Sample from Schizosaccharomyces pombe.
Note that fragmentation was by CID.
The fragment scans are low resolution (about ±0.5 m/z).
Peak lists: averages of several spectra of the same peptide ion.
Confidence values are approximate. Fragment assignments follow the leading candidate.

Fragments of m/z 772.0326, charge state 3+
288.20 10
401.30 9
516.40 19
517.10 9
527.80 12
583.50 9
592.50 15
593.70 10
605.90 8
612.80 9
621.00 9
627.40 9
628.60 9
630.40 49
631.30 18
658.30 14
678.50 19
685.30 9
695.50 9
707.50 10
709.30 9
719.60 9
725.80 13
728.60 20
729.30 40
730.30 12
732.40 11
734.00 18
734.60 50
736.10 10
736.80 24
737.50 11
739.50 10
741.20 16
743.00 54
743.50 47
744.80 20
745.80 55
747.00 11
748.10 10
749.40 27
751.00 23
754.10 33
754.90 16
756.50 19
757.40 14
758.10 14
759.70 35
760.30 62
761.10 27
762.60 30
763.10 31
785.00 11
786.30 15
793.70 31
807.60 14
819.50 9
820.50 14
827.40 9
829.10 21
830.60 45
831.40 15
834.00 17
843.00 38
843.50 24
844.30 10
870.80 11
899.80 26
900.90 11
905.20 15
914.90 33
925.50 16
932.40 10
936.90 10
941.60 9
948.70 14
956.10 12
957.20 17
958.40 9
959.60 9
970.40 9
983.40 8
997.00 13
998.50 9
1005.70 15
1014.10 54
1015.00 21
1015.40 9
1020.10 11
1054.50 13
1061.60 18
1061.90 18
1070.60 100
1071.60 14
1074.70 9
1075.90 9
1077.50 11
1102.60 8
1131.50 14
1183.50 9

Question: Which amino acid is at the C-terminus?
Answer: R = arginine.

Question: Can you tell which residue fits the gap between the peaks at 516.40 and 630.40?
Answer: The step is 114.00; asparagine (N) has residue mass 114.04 and matches it.

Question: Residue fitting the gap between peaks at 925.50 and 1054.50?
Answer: With a residue mass of 129.04, glutamate (E) matches the gap of 129.00.

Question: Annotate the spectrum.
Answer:
| m/z | ion |
|---|---|
| 288.20 | y2 |
| 401.30 | y3 |
| 516.40 | y4 |
| 630.40 | y5 |
| 743.50 | y6 |
| 830.60 | y7 |
| 959.60 | y8 |
| 1074.70 | y9 |
| 1131.50 | y10 |
| 695.50 | y12++ |
| 744.80 | y13++ |
| 793.70 | y14++ |
| 829.10 | y15++ |
| 658.30 | b5 |
| 729.30 | b6 |
| 925.50 | b8 |
| 1054.50 | b9 |
| 1183.50 | b10 |
| 592.50 | b10++ |
| 621.00 | b11++ |
| 678.50 | b12++ |
| 743.00 | b13++ |
| 786.30 | b14++ |
| 843.00 | b15++ |
| 1014.10 | b18++ |
| 1070.60 | b19++ |
| 631.30 | y5 isotope |
| 730.30 | b6 isotope |
| 831.40 | y7 isotope |

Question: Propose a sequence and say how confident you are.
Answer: YHDLEAPVEEGDESLNDLLR
Confidence in the match: very high, 99%

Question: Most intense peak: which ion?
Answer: That's b19++ at m/z 1070.60, in other words the first 19 residues (YHDLEAPVEEGDESLNDLL), charge 2+.

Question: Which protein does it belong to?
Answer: Probable E3 ubiquitin-protein ligase dma1 (dma1, Q10322), residues 238 to 257.

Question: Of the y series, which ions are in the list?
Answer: y2, y3, y4, y5, y6, y7, y8, y9, y10, y12, y13, y14 and y15.

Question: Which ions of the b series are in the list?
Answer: b5, b6, b8, b9, b10, b11, b12, b13, b14, b15, b18 and b19.